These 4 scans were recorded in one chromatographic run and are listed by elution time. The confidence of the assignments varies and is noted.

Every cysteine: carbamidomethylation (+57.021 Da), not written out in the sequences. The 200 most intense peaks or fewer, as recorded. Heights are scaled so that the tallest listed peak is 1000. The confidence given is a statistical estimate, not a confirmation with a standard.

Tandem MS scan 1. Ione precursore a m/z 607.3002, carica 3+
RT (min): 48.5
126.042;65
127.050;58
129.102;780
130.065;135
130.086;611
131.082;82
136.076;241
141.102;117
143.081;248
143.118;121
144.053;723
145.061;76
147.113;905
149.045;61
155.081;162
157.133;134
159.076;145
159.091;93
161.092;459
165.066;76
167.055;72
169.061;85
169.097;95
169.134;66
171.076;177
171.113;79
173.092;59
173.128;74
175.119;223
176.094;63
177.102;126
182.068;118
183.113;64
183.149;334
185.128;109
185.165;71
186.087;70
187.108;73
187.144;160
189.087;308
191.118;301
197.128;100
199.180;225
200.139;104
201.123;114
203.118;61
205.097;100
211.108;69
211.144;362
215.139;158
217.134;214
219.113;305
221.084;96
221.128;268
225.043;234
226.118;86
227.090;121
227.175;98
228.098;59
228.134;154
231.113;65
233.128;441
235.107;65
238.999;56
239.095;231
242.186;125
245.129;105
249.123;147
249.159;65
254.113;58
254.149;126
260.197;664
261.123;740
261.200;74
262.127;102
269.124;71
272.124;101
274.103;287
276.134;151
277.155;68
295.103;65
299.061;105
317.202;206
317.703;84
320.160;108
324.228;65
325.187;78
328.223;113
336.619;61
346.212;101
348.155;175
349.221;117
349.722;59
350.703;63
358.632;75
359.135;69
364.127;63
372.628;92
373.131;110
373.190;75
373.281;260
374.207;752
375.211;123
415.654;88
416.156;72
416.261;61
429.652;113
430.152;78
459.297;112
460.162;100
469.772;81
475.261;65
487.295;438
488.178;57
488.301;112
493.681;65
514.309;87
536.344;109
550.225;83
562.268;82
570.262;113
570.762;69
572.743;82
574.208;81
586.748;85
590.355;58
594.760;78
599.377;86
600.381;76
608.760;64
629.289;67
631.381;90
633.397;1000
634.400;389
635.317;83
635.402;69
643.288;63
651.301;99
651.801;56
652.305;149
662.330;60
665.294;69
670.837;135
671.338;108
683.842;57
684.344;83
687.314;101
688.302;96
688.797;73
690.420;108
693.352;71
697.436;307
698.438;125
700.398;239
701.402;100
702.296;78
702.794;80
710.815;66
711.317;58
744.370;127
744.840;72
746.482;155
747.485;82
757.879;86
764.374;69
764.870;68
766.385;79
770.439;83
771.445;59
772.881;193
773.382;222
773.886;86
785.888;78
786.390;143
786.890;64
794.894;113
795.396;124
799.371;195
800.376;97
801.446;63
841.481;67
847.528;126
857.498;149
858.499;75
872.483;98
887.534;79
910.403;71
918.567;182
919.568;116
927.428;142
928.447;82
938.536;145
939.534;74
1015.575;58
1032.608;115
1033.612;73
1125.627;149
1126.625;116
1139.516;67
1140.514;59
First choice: none found
Several fragments fit a peptide of similar m/z: SADVPLIPGVATPSEVIR, charge 3, m/z 607.67; its peaks: b(2) 159.076, y(1) 175.119, b(3) 274.103, y(6) 700.398, y(7) 801.446, y(8) 872.483, y(11) 1125.627

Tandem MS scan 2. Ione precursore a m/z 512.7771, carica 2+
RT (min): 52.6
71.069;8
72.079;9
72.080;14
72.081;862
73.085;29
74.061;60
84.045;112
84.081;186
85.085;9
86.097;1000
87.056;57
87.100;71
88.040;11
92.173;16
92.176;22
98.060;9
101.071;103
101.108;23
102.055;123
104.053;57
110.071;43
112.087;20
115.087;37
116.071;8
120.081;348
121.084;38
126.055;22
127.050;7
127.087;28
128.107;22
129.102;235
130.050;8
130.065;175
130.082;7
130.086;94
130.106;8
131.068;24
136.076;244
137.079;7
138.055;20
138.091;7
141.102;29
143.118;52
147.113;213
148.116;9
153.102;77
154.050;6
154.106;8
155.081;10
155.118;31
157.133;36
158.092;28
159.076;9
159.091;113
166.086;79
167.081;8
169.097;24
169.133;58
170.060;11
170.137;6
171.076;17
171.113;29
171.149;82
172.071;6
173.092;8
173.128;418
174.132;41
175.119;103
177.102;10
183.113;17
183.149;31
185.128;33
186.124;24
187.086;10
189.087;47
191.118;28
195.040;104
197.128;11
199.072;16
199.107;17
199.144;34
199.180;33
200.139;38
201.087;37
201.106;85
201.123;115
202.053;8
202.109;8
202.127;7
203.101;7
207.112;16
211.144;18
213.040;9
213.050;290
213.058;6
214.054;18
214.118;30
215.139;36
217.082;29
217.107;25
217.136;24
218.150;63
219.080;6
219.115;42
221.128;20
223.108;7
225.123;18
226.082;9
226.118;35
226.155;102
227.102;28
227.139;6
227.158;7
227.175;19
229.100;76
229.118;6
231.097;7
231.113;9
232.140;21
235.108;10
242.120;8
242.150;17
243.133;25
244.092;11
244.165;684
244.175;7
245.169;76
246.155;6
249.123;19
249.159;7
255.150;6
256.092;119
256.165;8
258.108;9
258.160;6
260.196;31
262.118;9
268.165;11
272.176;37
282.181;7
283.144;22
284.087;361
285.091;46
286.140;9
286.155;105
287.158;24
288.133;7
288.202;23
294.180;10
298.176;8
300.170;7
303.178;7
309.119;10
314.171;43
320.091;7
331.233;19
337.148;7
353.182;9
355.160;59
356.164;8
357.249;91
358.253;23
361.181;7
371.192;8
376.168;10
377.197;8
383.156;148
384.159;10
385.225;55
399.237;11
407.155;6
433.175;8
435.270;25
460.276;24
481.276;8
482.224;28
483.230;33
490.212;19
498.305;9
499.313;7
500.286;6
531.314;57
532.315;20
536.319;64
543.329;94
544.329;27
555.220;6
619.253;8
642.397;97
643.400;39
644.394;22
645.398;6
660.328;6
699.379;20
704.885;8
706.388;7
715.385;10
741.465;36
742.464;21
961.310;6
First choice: no peptide assigned
Several fragments fit a peptide of similar m/z: TVPMFNEALAELAK, charge 3, m/z 511.94; its peaks: y(1) 147.113, b(2) 201.123, y(2) 218.150, b(3) 298.176, y(3) 331.233, y(4) 460.276, y(5) 531.314, y(6) 644.394

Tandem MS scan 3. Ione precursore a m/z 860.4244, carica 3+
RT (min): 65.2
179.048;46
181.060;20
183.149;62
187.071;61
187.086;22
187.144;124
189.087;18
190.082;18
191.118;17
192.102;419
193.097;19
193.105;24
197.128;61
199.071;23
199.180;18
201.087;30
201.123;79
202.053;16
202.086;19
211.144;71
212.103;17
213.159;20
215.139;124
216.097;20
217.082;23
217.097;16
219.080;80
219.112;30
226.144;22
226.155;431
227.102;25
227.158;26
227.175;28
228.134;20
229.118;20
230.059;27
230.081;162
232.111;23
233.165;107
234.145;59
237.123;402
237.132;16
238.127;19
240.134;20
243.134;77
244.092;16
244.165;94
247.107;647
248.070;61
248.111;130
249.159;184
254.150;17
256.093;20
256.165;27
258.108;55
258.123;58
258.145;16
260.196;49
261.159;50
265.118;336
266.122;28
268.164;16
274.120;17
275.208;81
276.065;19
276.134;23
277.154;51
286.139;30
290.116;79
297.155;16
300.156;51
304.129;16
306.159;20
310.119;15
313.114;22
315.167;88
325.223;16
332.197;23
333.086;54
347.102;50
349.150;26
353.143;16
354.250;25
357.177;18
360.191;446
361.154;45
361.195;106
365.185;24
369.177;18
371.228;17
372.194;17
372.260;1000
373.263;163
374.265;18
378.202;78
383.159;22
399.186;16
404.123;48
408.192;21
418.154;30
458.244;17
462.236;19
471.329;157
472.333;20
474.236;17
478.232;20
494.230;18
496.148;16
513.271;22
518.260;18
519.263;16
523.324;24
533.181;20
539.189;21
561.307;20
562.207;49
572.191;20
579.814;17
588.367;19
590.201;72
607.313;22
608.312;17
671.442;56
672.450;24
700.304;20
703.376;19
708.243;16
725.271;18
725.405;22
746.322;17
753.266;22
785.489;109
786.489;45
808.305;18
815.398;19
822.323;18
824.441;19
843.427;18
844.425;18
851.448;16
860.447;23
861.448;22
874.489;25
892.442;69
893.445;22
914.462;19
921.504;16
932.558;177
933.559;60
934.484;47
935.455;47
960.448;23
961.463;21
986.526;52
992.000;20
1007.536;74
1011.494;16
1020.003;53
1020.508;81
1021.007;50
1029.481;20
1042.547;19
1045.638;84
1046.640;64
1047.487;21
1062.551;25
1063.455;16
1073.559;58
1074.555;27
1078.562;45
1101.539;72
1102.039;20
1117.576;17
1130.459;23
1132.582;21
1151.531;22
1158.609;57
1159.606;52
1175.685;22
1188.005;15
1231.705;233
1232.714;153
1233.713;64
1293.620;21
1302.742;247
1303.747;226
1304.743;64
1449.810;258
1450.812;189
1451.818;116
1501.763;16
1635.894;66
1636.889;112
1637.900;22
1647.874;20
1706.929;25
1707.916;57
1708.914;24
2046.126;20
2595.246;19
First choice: no reliable match

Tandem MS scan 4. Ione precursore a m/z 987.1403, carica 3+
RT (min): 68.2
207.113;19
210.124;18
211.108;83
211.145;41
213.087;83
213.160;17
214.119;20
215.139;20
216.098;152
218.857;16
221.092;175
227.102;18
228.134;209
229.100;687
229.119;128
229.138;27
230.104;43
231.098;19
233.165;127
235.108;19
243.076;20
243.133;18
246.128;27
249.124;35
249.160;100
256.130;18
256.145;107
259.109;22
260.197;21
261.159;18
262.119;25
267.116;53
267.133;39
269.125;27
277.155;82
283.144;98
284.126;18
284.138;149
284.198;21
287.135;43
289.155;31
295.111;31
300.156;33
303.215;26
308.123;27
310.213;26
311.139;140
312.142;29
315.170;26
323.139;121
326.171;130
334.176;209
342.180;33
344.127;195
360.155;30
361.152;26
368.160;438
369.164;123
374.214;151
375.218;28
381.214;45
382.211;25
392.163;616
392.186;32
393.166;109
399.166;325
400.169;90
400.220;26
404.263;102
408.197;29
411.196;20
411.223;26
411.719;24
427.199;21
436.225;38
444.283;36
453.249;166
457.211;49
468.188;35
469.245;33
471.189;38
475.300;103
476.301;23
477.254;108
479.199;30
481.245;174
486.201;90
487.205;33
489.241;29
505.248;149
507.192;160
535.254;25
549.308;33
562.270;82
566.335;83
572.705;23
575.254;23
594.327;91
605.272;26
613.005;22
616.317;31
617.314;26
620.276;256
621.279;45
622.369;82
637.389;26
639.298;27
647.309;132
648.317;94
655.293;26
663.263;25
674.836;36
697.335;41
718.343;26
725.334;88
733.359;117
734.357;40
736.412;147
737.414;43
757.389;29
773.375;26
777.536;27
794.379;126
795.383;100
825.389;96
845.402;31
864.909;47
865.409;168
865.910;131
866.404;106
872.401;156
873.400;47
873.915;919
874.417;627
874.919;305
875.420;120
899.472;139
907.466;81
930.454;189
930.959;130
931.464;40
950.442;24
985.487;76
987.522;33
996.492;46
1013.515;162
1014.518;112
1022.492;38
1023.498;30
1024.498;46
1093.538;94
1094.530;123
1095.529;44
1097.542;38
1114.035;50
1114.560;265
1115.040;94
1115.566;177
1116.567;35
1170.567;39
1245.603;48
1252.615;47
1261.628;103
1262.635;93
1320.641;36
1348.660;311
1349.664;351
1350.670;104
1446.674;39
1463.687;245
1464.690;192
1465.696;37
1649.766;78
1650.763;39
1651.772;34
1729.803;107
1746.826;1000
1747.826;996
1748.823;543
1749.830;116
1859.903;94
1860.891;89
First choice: IDPMYLGYFIPWDSFTNYNFATKR
How sure: 99%
Mods: none
Residues whose order the peaks leave open: I1-D2, G7-F9, K23-R24
Identified fragments:
y(2)	303.215
y(3)	404.263
y(4)	475.300
y(5)	622.369
y(6)	736.412
y(7)	899.472
y(8)	1013.515
y(9)	1114.560
y(10)	1261.628
y(11)	1348.660
y(11)^2+	674.836
y(12)	1463.687
y(13)	1649.766
y(13)^2+	825.389
y(14)	1746.826
y(14)^2+	873.915
y(15)	1859.903
y(15)^2+	930.454
y(18)^2+	1114.035
y(19)^2+	1170.567
b(2)	229.119
b(3)	326.171
b(4)	457.211
b(5)	620.276
b(6)	733.359
y(8)-17	996.492
y(9)-17	1097.542
y(12)-17	1446.674
y(14)-17	1729.803
y(14)-18^2+	864.909
y(14)-17^2+	865.409
b(2)-18	211.108
SF-28 internal	207.113
IP internal	211.145
DP internal	213.087
TN internal	216.098
GY internal	221.092
PM internal	229.100
FI-28 internal	233.165
SF internal	235.108
FT internal	249.124
YL-28 internal	249.160
PW-28 internal	256.145
FI internal	261.159
NF internal	262.119
MY-28 internal	267.116
YL internal	277.155
YF-28 internal	283.144
PW internal	284.138
MY internal	295.111
YF internal	311.139
YLG internal	334.176
DPM internal	344.127
GYF internal	368.160
PMY internal	392.163
PWD internal	399.166
MYL internal	408.197
LGYF internal	481.245
PWDS internal	486.201
PMYL internal	505.248
DPMY internal	507.192
PMYLG internal	562.270
PMYLGY internal	725.334
PM internal isotope	230.104
YF internal isotope	312.142
GYF internal isotope	369.164
PMY internal isotope	393.166
PWD internal isotope	400.169
y(4) isotope	476.301
PWDS internal isotope	487.205
b(5) isotope	621.279
b(6) isotope	734.357
y(6) isotope	737.414
y(14)-17^2+ isotope	865.910
y(14)-17^2+ 2nd isotope	866.404
y(14)^2+ isotope	874.417
y(14)^2+ 2nd isotope	874.919
y(14)^2+ 3rd isotope	875.420
y(15)^2+ isotope	930.959
y(15)^2+ 2nd isotope	931.464
y(8) isotope	1014.518
y(9) isotope	1115.566
y(9) 2nd isotope	1116.567
y(10) isotope	1262.635
y(11) isotope	1349.664
y(11) 2nd isotope	1350.670
y(12) isotope	1464.690
y(12) 2nd isotope	1465.696
y(13) isotope	1650.763
y(13) 2nd isotope	1651.772
y(14) isotope	1747.826
y(14) 2nd isotope	1748.823
y(14) 3rd isotope	1749.830
y(15) isotope	1860.891

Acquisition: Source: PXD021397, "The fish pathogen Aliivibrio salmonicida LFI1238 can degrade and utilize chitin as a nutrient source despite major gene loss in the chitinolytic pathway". Taxon: Aliivibrio salmonicida LFI1238. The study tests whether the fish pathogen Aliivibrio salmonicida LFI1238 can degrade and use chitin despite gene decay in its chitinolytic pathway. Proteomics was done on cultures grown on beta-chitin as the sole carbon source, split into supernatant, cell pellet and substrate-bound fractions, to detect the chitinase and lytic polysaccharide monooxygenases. Conditions of this sample: strain: LFI1238; medium: minimal medium with 1% beta-chitin as sole carbon source; time: mid-exponential phase. The peptides result from digestion with trypsin. For these measurements the instrument was Q Exactive and fragmentation was done by HCD.